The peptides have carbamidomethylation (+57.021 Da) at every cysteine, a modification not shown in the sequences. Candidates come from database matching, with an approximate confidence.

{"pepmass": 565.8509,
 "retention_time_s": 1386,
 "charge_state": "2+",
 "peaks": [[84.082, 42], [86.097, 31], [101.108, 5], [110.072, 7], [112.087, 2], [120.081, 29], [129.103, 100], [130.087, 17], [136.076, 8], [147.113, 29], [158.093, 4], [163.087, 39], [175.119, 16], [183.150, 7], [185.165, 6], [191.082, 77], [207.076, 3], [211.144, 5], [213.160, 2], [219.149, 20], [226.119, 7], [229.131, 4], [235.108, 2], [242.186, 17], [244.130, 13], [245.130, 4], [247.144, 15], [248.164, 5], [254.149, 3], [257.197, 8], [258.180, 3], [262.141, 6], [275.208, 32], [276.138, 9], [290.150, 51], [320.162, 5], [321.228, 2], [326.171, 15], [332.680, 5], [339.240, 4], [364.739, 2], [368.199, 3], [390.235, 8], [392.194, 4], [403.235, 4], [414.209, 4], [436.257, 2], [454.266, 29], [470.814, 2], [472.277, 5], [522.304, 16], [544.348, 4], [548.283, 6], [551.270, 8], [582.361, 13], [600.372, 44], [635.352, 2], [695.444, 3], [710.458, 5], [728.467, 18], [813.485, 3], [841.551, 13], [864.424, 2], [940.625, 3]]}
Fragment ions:
ion	m/z
y1	147.113
y2	275.208
y3	390.235
y5	600.372
y6	728.467
y6^2	364.739
y7	841.551
y8	940.625
y8^2	470.814
b1	191.082
b2	290.150
b3	403.235
y1-H2O	129.103
y1-NH3	130.087
y2-H2O	257.197
y2-NH3	258.180
y5-H2O	582.361
y6-H2O	710.458
a1	163.087
int(PI-CO)	183.150
int(VI-CO)	185.165
int(PI)	211.144
int(VI)	213.160
int(IK)	242.186
int(DK)	244.130
int(PID)	326.171
int(IKP)	339.240
int(KPID)	454.266
K-NH3 immonium	84.082
L/I immonium	86.097
K immonium	101.108
F immonium	120.081
Best hit: [+43.0058]-FVIKPIDKK, 99%
Mods: carbamylation on the N-terminus
Calculated mass: 1129.6859 Da
Share of listed intensity explained: 78%
Backbone bonds with an ion: 7 of 8
Neutral mass: 1129.687 Da

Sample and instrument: Material from Homo sapiens was analysed. Recorded for this sample: material: lung tissue; clinical group: lung squamous cell carcinoma tumor; method: label-free LC-MS/MS, Q Exactive, basic reversed-phase fractionation; fraction: bRPLC fraction 12. Enzyme used for proteolysis: trypsin. Tandem mass spectra were obtained by HCD.